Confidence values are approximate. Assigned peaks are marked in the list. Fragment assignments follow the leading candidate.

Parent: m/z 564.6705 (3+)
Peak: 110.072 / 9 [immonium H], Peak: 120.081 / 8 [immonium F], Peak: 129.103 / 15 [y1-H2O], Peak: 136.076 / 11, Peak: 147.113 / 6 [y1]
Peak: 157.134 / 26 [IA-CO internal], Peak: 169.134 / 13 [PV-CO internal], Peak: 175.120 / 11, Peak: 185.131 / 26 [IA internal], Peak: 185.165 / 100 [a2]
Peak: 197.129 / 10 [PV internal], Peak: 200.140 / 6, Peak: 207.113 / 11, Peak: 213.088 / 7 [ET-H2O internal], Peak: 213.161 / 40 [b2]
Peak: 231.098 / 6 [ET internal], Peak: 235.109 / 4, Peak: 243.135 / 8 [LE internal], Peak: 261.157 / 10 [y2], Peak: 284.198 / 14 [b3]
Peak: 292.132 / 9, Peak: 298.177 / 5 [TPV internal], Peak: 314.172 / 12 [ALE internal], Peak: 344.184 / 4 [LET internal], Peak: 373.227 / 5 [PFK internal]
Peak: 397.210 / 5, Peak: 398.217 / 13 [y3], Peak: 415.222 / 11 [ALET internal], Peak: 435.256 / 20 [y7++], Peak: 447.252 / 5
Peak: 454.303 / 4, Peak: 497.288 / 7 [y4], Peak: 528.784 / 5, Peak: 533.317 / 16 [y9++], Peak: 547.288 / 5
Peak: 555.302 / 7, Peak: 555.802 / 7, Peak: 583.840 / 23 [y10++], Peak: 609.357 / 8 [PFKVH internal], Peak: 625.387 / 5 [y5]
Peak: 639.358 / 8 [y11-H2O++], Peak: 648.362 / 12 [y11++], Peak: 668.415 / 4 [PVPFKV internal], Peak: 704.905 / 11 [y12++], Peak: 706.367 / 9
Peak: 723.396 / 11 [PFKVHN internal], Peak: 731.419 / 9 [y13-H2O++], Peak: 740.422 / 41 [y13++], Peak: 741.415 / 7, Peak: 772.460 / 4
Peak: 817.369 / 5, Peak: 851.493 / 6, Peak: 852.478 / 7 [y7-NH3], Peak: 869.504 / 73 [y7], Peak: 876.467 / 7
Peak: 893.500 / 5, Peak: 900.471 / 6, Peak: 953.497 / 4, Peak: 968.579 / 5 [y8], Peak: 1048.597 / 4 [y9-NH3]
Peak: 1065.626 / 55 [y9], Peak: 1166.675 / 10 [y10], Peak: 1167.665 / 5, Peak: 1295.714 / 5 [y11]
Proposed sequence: VIALETPVPFKVHNK
Confidence: near certain
PTMs: none | Elemental formula: C80H130N20O20 | Monoisotopic mass: 1690.9770 Da | Share of listed intensity explained: 82% | Cleavages seen: 12 of 14 | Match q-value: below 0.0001 | Protein match: Large ribosomal subunit protein uL22 (rpl22, P62649) | Location: 52-66 | Organism: Methanococcus maripaludis

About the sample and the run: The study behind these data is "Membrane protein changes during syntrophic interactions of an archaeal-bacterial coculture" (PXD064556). Species listed for the study: Nitratidesulfovibrio vulgaris str. Hildenborough and Methanococcus maripaludis S2. Recorded for this sample: material: whole cells; medium: CCMA medium, anaerobic, 37 °C; time: stationary phase. For digestion, trypsin was used. Instrument used: Orbitrap Exploris 480. Fragmentation used: HCD.